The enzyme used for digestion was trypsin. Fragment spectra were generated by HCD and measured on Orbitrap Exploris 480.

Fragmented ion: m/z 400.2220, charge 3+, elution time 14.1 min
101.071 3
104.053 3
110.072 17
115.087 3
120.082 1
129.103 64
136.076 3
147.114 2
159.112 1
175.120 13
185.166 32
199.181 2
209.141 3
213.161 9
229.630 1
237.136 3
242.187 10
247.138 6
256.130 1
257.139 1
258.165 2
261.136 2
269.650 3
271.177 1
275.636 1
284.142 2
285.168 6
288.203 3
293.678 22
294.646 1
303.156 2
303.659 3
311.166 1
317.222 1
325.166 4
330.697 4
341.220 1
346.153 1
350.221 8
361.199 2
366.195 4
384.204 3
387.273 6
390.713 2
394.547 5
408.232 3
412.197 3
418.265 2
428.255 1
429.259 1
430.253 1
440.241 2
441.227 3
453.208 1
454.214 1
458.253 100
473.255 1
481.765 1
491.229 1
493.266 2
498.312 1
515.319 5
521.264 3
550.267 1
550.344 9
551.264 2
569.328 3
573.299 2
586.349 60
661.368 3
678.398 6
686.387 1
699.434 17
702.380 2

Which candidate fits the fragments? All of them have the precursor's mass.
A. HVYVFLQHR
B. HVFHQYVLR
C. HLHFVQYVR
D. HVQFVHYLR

Best fit: B

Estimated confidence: 99%
Identified fragments: 101.071: immonium Q, 110.072: immonium H, 120.082: immonium F, 136.076: immonium Y, 175.120: y1, 209.141: a2, 237.136: b2, 261.136: b4^2, 271.177: y2-NH3, 288.203: y2, 325.166: b5^2, 366.195: b3-H2O, 384.204: b3, 387.273: y3, 394.547: precursor-NH3^3, 408.232: y6^2, 473.255: y7-NH3^2, 481.765: y7^2, 493.266: a4, 521.264: b4, 661.368: y5-NH3, 678.398: y5
Probably mixed in: SVHEPMPTGIK [z=3] - 147.114: y1, 317.222: y3, 418.265: y4, 453.208: b4, 515.319: y5, 550.267: b5